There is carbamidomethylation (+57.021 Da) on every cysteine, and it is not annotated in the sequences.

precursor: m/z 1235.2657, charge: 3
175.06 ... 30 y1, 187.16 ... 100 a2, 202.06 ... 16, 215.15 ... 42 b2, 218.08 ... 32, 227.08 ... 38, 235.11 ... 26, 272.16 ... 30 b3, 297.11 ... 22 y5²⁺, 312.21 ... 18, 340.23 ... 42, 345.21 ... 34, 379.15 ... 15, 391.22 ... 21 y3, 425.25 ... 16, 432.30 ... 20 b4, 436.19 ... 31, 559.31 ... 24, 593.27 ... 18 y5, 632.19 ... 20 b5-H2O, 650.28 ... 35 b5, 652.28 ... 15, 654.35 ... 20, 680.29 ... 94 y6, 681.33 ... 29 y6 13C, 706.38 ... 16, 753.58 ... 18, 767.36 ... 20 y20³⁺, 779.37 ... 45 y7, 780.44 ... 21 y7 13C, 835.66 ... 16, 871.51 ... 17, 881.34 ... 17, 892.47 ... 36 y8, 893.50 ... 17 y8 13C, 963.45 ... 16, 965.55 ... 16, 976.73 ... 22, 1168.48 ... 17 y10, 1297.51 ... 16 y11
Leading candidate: TLGCW(+31.99)PLTGAVESHAQTLPEIIEEM(+15.99)LVSTTSER (0.40); else anything else (0.60)
Measured neutral mass: 3702.775 Da

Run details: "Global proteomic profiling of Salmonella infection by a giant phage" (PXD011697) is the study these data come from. The analysed material came from Salmonella phage SPN3US. Experimental condition: material: cells; medium: M9CA medium with glucose. Cleaved with trypsin. For these measurements the instrument was Orbitrap Fusion Lumos. The fragment scans are low resolution (about ±0.5 m/z).